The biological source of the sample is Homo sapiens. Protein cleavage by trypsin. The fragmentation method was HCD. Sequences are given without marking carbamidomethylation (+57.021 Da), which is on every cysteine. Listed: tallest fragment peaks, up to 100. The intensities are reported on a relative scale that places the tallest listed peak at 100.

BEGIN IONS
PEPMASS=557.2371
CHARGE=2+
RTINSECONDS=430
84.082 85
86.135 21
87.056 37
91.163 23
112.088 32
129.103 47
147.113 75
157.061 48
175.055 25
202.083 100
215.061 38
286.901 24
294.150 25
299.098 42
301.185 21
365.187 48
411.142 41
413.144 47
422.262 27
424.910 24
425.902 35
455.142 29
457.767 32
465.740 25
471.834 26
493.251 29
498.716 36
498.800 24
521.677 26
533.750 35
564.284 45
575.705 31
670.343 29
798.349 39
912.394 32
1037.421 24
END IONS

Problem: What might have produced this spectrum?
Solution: SNNSM(ox)AQAM(ox)K
Confidence in the match: confident, 99%
Alternatives: n/a

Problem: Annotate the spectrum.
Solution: 202.083 -> b2; 84.082 -> Imm-K-NH3; 147.113 -> y1; 365.187 -> y3; 129.103 -> y1-H2O; 564.284 -> y5; 299.098 -> b3-NH3; 798.349 -> y7; 87.056 -> Imm-N; 912.394 -> y8; 493.251 -> y4; 294.150 -> y2

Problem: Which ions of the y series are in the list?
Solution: y1, y2, y3, y4, y5, y7 and y8.

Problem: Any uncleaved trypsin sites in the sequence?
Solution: Count: 0.

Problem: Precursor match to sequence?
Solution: Since the calculated m/z is 557.2368, the error works out to +0.5 ppm.

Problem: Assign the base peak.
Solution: m/z 202.083 = b2; the first 2 residues (SN), charge 1+.